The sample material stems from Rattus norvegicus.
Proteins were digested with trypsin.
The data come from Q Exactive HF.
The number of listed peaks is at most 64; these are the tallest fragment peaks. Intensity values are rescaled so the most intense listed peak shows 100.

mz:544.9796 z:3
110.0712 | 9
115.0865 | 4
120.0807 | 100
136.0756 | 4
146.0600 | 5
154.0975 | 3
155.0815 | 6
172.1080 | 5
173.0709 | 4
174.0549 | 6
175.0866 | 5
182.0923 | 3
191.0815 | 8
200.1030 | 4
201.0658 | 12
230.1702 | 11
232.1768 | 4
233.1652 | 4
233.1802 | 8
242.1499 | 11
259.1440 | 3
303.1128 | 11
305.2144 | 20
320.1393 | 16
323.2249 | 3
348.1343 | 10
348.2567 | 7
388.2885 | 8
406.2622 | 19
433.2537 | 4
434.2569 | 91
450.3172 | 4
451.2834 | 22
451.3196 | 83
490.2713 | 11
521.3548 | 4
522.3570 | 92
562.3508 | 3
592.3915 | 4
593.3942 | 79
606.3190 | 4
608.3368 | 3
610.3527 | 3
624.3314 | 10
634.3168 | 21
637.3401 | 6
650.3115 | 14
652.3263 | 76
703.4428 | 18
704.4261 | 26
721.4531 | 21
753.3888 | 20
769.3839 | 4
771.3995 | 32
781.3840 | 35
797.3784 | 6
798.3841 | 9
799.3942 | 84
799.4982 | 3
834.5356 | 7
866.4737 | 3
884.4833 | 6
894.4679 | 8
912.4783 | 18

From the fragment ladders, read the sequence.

The 3+ precursor at m/z 544.9796 corresponds to a neutral mass of 1631.917 Da.

From a start of water plus a proton (19.018), the y ions read from the C-terminal end:
y1 451.3196: +432.3018 = K(+304.21)
y2 522.3570: +71.0374 = A
y3 593.3942: +71.0372 = A
y4 721.4531: +128.0589 = Q
y5 834.5356: +113.0825 = L/I
Gap from the last y ion to MH+: 798.39 = an open gap

b ladder from the N-terminus, baseline proton = 1.007:
b1 434.2569: +433.2496 = E with the terminal +304.21
b ion 652.3263: +218.0694 = a gap (could be A + M(+15.99), or M + S, in either order)
b ion 799.3942: +147.0679 = F
b ion 912.4783: +113.0841 = L/I

From these steps alone: [+304.2071]-E(218.0694 Da)FLQAAK[+304.2071]. Read L as L or I.

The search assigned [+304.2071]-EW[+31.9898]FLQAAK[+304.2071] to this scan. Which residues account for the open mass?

W[+31.9898] weighs 218.069, for the gap of 218.0694.
Calculated mass 1631.917 Da; observed 1631.917 Da.

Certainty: high
Matched peaks:
120.0807	imm. F
172.1080	internal-QA-CO
200.1030	internal-QA
242.1499	internal-LQ
305.2144	tag ion
406.2622	a1
434.2569	b1
451.3196	y1
522.3570	y2
593.3942	y3
624.3314	a2
634.3168	b2-H2O
652.3263	b2
703.4428	y4-H2O
704.4261	y4-NH3
721.4531	y4
771.3995	a3
781.3840	b3-H2O
799.3942	b3
834.5356	y5
884.4833	a4
894.4679	b4-H2O
912.4783	b4